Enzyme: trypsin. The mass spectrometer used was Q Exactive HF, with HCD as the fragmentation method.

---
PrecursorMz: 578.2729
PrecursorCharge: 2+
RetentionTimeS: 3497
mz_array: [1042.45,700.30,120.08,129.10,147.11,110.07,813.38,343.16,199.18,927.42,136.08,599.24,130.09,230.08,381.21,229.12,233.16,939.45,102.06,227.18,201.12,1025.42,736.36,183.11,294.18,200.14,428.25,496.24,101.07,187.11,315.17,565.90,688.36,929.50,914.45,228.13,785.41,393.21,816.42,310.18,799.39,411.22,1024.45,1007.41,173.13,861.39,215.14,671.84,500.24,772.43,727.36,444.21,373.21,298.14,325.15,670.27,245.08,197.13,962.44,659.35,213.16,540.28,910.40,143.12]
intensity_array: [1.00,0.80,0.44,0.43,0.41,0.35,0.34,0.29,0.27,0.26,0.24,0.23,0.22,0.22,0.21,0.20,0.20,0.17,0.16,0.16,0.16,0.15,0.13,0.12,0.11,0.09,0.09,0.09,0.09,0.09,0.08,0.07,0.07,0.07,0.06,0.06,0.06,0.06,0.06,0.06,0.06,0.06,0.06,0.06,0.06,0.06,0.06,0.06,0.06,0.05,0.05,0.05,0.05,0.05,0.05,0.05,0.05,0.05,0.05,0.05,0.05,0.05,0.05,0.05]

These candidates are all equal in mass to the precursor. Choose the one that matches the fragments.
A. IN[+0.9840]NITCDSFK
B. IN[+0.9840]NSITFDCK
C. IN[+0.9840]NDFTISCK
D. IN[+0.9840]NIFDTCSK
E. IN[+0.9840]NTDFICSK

A fits best.

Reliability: very high, 99%
Ions assigned:
F immonium: 120.08
y1-H2O: 129.10
y1-NH3: 130.09
y1: 147.11
int(IT-H2O): 197.13
int(NI-CO): 200.14
a2: 201.12
int(IT): 215.14
int(NI): 228.13
b2: 229.12
int(N[+0.9840]N): 230.08
y2: 294.18
a3: 315.17
b3-H2O: 325.15
b3: 343.16
y3: 381.21
int(N[+0.9840]NIT): 444.21
y4: 496.24
y5: 599.24
y6: 700.30
y7: 813.38
y8-NH3: 910.40
y8: 927.42
y9-H2O: 1024.45
y9-NH3: 1025.42
y9: 1042.45